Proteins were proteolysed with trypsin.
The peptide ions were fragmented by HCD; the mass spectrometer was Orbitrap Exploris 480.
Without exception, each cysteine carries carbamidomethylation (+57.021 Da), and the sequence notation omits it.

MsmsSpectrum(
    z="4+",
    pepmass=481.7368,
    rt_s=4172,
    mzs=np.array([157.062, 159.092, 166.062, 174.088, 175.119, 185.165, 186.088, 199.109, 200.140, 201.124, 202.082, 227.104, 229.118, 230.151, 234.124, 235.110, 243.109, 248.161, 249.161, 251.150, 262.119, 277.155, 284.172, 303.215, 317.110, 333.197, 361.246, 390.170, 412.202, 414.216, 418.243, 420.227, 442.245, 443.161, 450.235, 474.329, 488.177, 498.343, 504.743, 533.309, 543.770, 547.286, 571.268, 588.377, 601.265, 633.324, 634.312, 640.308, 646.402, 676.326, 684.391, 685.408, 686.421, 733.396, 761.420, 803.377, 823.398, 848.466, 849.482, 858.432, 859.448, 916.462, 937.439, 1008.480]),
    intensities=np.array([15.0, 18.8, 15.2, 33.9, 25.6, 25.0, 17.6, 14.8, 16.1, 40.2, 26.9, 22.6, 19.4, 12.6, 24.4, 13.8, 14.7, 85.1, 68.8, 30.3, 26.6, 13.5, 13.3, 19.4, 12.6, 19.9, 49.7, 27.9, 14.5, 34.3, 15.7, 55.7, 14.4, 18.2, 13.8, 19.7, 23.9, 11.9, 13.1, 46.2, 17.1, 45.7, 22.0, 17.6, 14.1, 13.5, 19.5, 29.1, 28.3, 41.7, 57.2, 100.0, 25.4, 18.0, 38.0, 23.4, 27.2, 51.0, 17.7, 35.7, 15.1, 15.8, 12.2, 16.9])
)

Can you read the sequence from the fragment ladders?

Converting the precursor at m/z 481.7368 (4+) to neutral mass gives 1922.918 Da.

Start at 19.018 (water plus a proton) and follow the y series from the C-terminus:
y2 303.215: +284.197 = a mass that would fit K + R
y3 418.243: +115.028 = D
y4 547.286: +129.043 = E
y5 676.326: +129.040 = E
y6 823.398: +147.072 = F
y7 937.439: +114.041 = N
y8 1008.480: +71.041 = A
Intact peptide (MH+) less the final y ion: 915.45 = residues left unassigned

b ions, from the N-terminus, starting at a proton (1.007):
b2 277.155: +276.148 = a mass that would fit L/I + Y
b3 414.216: +137.061 = H
b5 640.308: +226.092 = a mass that would fit E + P
b6 803.377: +163.069 = Y
b7 916.462: +113.085 = L/I

The steps fix {276.148}H{226.092}YLANFEED{284.197}, where a mass stands for residues that they leave open. Read L as L or I.

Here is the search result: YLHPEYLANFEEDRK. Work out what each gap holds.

The gap of 276.148 is YL, calculated 276.147.
The gap of 226.092 is PE, calculated 226.095.
The gap of 284.197 is RK, calculated 284.196.
Total: 1922.916 Da calculated, 1922.918 Da from the precursor.

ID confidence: very strong
Annotation:
  249.161 a2
  277.155 b2
  303.215 y2
  390.170 int(PEY)
  412.202 y6^2
  414.216 b3
  418.243 y3
  504.743 y8^2
  547.286 y4
  640.308 b5
  676.326 y5
  803.377 b6
  823.398 y6
  916.462 b7
  937.439 y7
  1008.480 y8
Probable co-eluting peptide: NSDLISWK (2+, m/z 481.75): b2 202.082, b3 317.110, y3 420.227, y4 533.309, y6 761.420